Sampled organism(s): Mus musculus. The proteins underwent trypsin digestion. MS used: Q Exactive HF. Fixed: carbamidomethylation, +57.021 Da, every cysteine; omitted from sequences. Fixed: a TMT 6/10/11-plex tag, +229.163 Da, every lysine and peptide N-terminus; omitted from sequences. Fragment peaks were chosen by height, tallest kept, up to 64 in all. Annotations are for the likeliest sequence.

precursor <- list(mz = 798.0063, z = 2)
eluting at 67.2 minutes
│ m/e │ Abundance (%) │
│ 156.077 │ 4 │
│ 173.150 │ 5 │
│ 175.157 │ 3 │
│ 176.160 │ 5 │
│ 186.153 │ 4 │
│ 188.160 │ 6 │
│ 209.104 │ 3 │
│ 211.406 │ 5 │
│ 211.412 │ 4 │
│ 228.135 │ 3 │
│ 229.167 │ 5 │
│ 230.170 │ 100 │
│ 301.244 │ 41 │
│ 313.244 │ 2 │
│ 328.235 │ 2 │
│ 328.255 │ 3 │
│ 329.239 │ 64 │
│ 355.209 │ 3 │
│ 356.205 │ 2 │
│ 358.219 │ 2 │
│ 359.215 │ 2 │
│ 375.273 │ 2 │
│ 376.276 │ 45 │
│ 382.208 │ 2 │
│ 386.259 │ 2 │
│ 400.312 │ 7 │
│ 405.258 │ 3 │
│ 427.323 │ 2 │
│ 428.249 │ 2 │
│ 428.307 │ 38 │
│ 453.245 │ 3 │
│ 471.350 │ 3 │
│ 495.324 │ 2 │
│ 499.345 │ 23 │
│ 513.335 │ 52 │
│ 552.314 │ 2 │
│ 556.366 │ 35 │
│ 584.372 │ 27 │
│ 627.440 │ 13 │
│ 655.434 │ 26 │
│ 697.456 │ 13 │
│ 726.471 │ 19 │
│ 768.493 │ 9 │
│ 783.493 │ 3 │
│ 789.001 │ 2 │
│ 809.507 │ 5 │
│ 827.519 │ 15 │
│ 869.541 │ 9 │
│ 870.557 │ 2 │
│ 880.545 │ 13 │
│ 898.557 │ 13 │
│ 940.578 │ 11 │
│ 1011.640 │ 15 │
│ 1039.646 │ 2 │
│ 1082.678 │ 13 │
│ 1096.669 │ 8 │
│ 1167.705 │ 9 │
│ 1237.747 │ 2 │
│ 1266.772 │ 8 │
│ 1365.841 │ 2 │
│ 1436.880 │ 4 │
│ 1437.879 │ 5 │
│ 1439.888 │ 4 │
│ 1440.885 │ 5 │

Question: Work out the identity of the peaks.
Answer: int AH (209.104); int VAG (228.135); whole tag (230.170); a1 (301.244); b1 (329.239); y1 (376.276); a2 (400.312); b2 (428.307); a3 (471.350); y2-18 (495.324); b3 (499.345); y2 (513.335); b4 (556.366); y3 (584.372); a5 (627.440); b5 (655.434); y4 (697.456); b6 (726.471); y5 (768.493); p-18(2+) (789.001); b7-18 (809.507); b7 (827.519); y6 (869.541); a8 (870.557); b8-18 (880.545); b8 (898.557); y7 (940.578); b9 (1011.640); y8 (1039.646); b10 (1082.678); y9 (1096.669); y10 (1167.705); y11 (1266.772)

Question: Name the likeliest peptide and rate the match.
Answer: VVAGVATALAHK (0.99)

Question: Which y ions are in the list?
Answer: y1, y2, y3, y4, y5, y6, y7, y8, y9, y10 and y11.

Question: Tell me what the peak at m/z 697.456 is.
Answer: The ion y4 gives the peak at m/z 697.456; it corresponds to the last 4 residues (LAHK), charge 1+.

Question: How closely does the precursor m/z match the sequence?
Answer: The expected m/z is 798.0059, making the error +0.5 ppm.

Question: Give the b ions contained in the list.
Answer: b1, b2, b3, b4, b5, b6, b7, b8, b9 and b10.